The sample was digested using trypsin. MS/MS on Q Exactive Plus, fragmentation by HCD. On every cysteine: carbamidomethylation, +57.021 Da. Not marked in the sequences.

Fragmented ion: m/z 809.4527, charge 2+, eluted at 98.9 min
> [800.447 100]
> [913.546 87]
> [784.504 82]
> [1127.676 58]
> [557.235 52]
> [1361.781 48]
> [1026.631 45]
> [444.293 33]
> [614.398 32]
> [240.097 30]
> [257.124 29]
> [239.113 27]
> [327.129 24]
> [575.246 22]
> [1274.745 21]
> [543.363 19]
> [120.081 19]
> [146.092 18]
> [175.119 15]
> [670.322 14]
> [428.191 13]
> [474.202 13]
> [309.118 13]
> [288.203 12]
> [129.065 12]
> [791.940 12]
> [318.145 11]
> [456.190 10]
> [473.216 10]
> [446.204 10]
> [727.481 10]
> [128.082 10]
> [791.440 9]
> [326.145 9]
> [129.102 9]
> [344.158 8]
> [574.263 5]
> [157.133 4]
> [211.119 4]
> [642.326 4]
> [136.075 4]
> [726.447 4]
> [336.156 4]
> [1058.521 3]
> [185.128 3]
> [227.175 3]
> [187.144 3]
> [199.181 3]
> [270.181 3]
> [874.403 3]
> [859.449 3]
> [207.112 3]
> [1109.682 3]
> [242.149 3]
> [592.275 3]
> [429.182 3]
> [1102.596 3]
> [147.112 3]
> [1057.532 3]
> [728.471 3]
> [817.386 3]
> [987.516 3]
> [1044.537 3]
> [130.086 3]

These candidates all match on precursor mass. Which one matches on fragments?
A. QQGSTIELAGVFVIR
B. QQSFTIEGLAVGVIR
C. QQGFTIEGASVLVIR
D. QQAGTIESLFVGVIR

Chosen: B (QQSFTIEGLAVGVIR). Matched b and y ions: 4 for A, 15 for B, 4 for C and 6 for D.

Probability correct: 0.99
Identified fragments: 800.447: p-H2O++, 913.546: y9, 784.504: y8, 1127.676: y11, 1361.781: y13, 1026.631: y10, 444.293: y4, 614.398: y6, 240.097: b2-NH3, 257.124: b2, 239.113: b2-H2O, 327.129: b3-NH3, 575.246: b5-NH3, 1274.745: y12, 543.363: y5, 120.081: immonium F, 175.119: y1, 474.202: b4-NH3, 288.203: y2, 318.145: int(SFT-H2O), 473.216: b4-H2O, 727.481: y7, 326.145: b3-H2O, 344.158: b3, 574.263: b5-H2O, 157.133: int(LA-CO), 336.156: int(SFT), 1058.521: b10-NH3, 185.128: int(LA), 270.181: int(GVI), 242.149: int(GLA), 592.275: b5, 1057.532: b10-H2O